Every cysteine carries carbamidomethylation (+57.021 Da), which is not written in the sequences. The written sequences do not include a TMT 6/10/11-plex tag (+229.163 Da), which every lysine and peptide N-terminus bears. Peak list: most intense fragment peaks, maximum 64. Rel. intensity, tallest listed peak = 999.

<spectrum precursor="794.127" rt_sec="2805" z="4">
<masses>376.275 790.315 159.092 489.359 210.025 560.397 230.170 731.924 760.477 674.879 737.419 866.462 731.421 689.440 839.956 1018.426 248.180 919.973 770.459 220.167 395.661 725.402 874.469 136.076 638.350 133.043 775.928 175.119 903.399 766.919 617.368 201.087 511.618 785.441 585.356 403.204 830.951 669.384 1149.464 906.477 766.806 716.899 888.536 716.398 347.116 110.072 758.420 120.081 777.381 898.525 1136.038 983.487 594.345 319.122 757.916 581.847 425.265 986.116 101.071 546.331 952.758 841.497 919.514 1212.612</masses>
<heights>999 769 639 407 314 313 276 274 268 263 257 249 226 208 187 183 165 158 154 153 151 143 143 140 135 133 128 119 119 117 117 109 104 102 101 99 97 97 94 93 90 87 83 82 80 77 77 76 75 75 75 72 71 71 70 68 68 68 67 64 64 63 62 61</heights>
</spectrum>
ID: KFDIEAADTTQCWMDIPCEGGN[+0.9840]R
Est. probability: 30%
Precursor neutral mass: 3172.479 Da
Peak labels:
101.071  Imm-Q
120.081  Imm-F
133.043  Imm-C(cam)
159.092  Imm-W
175.119  y1
230.170  intact tag
395.661  y7^2
425.265  b3^2
546.331  b5^2
581.847  b6^2
617.368  b7^2
674.879  b8^2
716.398  b9-H2O^2
716.899  b9-H2O^2 iso1
725.402  b9^2
766.919  b10-H2O^2
775.928  b10^2
790.315  y7
830.951  b11-H2O^2
839.956  b11^2
903.399  y8
919.973  b12^2
1018.426  y9
1136.038  b15^2
1149.464  y10

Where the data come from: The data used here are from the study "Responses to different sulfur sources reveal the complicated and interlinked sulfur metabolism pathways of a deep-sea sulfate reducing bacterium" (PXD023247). Derived from Oceanidesulfovibrio marinus. Digested with trypsin. These are HCD spectra acquired on Q Exactive Plus.